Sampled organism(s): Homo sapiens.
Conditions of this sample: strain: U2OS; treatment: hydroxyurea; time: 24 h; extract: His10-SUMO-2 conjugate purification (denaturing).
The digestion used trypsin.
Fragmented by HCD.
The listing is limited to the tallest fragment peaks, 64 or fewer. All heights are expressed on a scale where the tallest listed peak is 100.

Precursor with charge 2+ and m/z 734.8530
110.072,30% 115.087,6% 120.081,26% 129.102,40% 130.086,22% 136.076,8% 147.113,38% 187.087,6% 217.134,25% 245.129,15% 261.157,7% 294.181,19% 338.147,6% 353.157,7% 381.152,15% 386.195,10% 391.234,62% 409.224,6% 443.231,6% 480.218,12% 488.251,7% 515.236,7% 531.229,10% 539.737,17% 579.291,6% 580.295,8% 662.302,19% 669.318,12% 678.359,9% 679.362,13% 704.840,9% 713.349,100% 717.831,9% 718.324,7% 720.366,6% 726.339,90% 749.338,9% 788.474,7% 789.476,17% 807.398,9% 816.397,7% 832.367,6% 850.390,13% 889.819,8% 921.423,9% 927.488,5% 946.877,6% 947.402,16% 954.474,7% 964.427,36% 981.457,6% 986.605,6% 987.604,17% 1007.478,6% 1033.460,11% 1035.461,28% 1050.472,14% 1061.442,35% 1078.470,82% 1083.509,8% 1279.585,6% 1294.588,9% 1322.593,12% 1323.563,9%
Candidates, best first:
1. [Carbamyl]-WREFSTNNPFK - very strong, 99%
PTMs: carbamylation on the N-terminus; Calculated mass: 1467.6895 Da; Protein: Chromodomain-helicase-DNA-binding protein 4 (CHD4, Q14839); Protein's organism: Homo sapiens
Labelled peaks:
* 726.339 = parent-NH3++
* 1078.470 = b8+
* 391.234 = y3+
* 129.102 = y1-H2O+
* 147.113 = y1+
* 964.427 = b7+
* 1061.442 = b8-NH3+
* 120.081 = F immonium
* 217.134 = int. PF-CO
* 130.086 = y1-NH3+
* 294.181 = y2+
* 662.302 = b4+
* 539.737 = b8++
* 947.402 = b7-NH3+
* 245.129 = int. PF
* 1050.472 = a8+
* 850.390 = b6+
* 1322.593 = b10+
* 386.195 = b2+
* 531.229 = b8-NH3++
* 807.398 = y7+
* 1294.588 = a10+
* 749.338 = b5+
* 1083.509 = y9+
* 515.236 = b3+
* 488.251 = y4-NH3+
* 954.474 = y8+
* 720.366 = y6+
* 832.367 = b6-H2O+